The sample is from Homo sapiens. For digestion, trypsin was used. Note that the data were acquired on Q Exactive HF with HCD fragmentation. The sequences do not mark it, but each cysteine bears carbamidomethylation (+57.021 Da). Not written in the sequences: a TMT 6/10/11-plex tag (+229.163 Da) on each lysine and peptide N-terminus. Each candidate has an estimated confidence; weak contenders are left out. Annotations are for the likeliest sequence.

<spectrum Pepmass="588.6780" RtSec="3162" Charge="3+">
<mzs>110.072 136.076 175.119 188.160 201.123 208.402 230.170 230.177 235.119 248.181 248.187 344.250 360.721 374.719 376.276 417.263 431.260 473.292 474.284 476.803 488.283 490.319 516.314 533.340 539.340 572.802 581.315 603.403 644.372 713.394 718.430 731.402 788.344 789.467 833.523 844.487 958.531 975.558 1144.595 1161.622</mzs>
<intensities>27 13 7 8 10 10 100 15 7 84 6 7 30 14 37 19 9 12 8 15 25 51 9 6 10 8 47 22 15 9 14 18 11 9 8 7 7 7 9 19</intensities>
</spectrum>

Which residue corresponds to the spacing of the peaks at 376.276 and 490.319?
The gap equals 114.043 and corresponds to asparagine (N), which has a residue mass of 114.043.

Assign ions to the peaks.
- 376.276: y1
- 490.319: y2
- 603.403: y3
- 718.430: y4
- 789.467: y5
- 533.340: b2
- 374.719: b4²⁺
- 431.260: b5²⁺
- 975.558: b6
- 488.283: b6²⁺
- 1161.622: b8
- 581.315: b8²⁺
- 473.292: y2-NH3
- 516.314: b2-NH3
- 644.372: b3-NH3
- 731.402: b4-NH3
- 844.487: b5-NH3
- 958.531: b6-NH3
- 1144.595: b8-NH3
- 572.802: b8-NH3²⁺
- 201.123: internal SL
- 230.170: cleaved tag

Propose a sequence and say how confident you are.
1) RFQSLNADINK - confident, 99%